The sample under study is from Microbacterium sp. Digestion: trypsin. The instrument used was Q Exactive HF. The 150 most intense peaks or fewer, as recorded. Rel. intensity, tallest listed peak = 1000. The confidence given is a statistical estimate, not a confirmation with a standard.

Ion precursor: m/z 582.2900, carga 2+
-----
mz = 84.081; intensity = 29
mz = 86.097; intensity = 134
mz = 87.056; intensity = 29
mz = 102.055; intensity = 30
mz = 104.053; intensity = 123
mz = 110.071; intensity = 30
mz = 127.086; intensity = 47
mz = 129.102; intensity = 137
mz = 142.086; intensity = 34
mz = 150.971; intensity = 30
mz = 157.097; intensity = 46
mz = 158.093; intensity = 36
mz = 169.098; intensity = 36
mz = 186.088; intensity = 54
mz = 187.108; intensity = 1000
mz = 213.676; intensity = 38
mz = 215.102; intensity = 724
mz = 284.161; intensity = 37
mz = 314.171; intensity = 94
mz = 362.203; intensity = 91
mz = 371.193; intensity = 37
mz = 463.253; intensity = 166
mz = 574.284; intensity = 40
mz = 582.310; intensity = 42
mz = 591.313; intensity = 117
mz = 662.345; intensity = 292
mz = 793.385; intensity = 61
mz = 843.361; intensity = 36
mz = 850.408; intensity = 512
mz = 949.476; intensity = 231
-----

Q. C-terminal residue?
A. Lysine, i.e. K.

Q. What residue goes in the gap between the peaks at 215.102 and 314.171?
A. The gap equals 99.069 and corresponds to valine (V), which has a residue mass of 99.068.

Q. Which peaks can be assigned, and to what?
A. 362.203 = y4, 463.253 = y5 +T, 591.313 = y6 +Q, 662.345 = y7 +A, 793.385 = y8 +M, 850.408 = y9 +G, 949.476 = y10 +V, 215.102 = b2 +DV, 314.171 = b3 +V, 371.193 = b4 +G, 129.102 = y1-H2O, 574.284 = y6-NH3, 187.108 = a2, 157.097 = int(VG), 84.081 = immonium K-NH3, 104.053 = immonium M

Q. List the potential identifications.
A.
1) DVVGMAQTGTGK (99%)

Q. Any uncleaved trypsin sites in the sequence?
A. It has none.